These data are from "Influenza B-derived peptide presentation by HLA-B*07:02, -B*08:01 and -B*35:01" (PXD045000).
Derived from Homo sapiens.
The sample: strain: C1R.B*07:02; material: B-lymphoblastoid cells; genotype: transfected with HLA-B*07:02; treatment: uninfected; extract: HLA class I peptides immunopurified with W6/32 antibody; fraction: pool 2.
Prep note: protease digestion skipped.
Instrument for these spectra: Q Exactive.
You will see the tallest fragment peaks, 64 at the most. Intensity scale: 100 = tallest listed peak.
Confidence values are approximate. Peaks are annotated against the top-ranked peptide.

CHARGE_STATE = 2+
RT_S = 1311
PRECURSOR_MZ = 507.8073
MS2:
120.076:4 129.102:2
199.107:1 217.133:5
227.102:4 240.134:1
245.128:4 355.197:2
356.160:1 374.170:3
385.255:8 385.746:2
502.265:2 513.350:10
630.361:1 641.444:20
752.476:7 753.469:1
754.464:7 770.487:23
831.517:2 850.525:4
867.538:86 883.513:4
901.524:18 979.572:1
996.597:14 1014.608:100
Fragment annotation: 199.107 internal PE-CO, 217.133 a2, 227.102 internal PE, 245.128 b2, 355.197 internal PEK, 356.160 b3-H2O, 374.170 b3, 385.255 y3, 385.746 y6^2, 502.265 b4, 513.350 y4, 630.361 b5, 641.444 y5, 752.476 y6-H2O, 770.487 y6, 867.538 y7, 883.513 b7, 1014.608 precursor
Call: FPEKKPRL - 0.99
Calculated mass: 1013.6022 Da
Species: Homo sapiens
Precursor neutral mass: 1013.600 Da
Order taken from the database: P6-R7